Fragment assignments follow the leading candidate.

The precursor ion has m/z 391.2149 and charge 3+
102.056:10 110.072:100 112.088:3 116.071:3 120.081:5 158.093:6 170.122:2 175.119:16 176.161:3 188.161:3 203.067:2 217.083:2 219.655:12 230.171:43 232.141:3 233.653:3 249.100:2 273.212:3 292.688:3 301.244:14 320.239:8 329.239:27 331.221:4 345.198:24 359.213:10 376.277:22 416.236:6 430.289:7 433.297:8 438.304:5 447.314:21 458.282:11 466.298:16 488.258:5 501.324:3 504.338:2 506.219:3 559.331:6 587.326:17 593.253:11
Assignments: y1 (175.119); y4 (506.219); y5 (593.253); b1 (329.239); b2 (466.298); b2^2 (233.653); y1-NH3 (158.093); a1 (301.244); a2 (438.304); internal SD (203.067); internal SE (217.083); immonium E (102.056); immonium H (110.072); immonium R-NH3 (112.088); whole tag (230.171)
Candidate: (+229.16)-VHLSDSER
Confidence: 98%
Alternatives: nothing close
Modifications: a TMT 6/10/11-plex tag on the N-terminus | Elemental formula: C46[13C]4H83N14[15N]O17 | Monoisotopic mass: 1170.6196 Da | Precursor error: +2.8 ppm | Intensity explained: 58% | Bonds covered: 5 of 7 | Source protein: Syndecan-2 (SDC2, P34741) | Location: 112-119 | Taxon: Homo sapiens | Neutral mass: 1170.623 Da | Stretches of unproven order: D5-E7

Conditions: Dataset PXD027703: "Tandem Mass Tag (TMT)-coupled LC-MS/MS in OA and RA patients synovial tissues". Sample origin: Homo sapiens. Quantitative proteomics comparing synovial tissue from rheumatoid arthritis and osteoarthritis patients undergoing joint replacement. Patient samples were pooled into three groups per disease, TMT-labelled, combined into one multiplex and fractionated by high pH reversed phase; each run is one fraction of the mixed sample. The sample: run type: fraction series; material: synovial tissue; mixed groups: rheumatoid arthritis pools and osteoarthritis pools; extract: high pH reversed-phase peptide fraction. Digestion protease: trypsin. The peptide ions were fragmented by HCD; the mass spectrometer was Q Exactive.